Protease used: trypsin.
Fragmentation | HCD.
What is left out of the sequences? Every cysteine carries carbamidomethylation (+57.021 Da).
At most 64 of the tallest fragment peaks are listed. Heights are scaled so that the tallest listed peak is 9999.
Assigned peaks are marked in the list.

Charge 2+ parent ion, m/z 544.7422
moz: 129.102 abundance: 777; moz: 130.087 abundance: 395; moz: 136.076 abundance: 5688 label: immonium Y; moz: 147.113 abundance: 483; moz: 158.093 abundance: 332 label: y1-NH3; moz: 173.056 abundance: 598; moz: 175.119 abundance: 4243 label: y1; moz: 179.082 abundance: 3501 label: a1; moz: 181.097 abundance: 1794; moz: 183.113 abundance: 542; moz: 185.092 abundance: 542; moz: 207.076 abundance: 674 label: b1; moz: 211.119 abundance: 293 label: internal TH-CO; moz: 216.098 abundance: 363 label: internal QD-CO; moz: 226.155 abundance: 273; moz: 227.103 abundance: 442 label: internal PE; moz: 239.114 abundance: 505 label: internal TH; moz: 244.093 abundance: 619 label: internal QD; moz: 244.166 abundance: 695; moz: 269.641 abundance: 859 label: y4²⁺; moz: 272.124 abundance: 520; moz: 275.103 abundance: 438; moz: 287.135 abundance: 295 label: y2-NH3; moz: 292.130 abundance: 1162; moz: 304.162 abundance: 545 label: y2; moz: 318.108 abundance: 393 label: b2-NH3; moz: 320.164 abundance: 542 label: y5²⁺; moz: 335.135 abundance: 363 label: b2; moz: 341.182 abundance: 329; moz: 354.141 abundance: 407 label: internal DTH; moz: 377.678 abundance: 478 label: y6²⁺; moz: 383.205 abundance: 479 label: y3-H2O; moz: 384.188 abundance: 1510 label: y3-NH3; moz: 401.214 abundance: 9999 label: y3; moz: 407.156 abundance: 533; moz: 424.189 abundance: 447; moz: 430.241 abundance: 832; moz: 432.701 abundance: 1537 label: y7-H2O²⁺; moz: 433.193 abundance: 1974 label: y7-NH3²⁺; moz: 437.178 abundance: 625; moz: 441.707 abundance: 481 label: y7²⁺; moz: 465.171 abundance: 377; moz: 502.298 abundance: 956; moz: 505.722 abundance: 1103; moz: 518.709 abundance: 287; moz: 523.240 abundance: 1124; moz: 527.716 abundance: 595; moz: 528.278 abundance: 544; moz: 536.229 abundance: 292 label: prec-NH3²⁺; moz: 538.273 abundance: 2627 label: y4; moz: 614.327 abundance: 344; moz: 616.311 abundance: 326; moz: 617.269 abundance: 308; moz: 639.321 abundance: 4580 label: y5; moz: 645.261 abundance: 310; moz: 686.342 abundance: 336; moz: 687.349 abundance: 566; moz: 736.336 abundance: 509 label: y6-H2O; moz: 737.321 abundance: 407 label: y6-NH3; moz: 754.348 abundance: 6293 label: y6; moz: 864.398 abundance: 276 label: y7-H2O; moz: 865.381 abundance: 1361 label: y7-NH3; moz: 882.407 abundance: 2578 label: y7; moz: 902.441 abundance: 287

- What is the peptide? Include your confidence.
  [Carbamyl]-YQDTHPER
Chance of being right: 0.99

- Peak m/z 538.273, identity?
  m/z 538.273 is y4: the last 4 residues (HPER), charge 1+.

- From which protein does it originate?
  Mannose-1-phosphate guanylyltransferase regulatory subunit alpha (GMPPA, Q96IJ6), residues 265 to 272.

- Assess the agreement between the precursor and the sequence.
  Theory gives m/z 544.7414; the error is then +1.4 ppm.

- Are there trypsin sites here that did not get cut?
  None were missed.